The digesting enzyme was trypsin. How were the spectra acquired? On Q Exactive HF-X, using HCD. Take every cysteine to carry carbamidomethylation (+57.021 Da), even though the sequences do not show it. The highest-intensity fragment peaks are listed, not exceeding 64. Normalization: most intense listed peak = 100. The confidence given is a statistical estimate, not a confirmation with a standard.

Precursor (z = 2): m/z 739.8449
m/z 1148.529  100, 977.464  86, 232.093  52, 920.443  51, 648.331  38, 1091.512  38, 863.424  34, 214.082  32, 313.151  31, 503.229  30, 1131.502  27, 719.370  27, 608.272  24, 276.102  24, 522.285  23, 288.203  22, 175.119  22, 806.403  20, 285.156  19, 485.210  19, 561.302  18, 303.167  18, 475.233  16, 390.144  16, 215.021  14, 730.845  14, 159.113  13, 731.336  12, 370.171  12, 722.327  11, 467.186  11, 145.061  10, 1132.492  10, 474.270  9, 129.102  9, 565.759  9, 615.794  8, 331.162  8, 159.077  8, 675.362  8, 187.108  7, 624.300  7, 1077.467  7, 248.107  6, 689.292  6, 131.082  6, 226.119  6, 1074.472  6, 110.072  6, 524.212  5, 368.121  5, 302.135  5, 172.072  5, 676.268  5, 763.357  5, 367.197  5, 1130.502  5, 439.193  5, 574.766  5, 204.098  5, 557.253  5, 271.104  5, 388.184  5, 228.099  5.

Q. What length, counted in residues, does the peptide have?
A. Length: 17 residues.

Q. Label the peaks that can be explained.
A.
| m/z | ion |
|---|---|
| 175.119 | y1 +R |
| 288.203 | y2 +L |
| 474.270 | y4 +GE |
| 561.302 | y5 +S |
| 648.331 | y6 +S |
| 719.370 | y7 +A |
| 806.403 | y8 +S |
| 863.424 | y9 +G |
| 920.443 | y10 +G |
| 977.464 | y11 +G |
| 1091.512 | y12 +N |
| 1148.529 | y13 +G |
| 574.766 | y13²⁺ |
| 624.300 | y14²⁺ +V |
| 145.061 | b2 +SG |
| 232.093 | b3 +S |
| 331.162 | b4 +V |
| 388.184 | b5 +G |
| 1131.502 | y13-NH3 |
| 565.759 | y13-H2O²⁺ |
| 615.794 | y14-NH3²⁺ |
| 214.082 | b3-H2O |
| 313.151 | b4-H2O |
| 370.171 | b5-H2O |
| 204.098 | a3 |
| 303.167 | a4 |
| 730.845 | precursor-H2O²⁺ |
| 731.336 | precursor-NH3²⁺ |
| 131.082 | internal SA-CO |
| 159.077 | internal SA |
| 159.113 | internal SV-CO |
| 172.072 | internal GN |
| 187.108 | internal SV |

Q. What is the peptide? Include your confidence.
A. SGSVGNGGGSASSGELR
Est. probability: 99%

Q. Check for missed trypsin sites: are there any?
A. No missed sites.

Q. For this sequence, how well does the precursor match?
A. By calculation the m/z is 739.8451, which means an error of -0.3 ppm.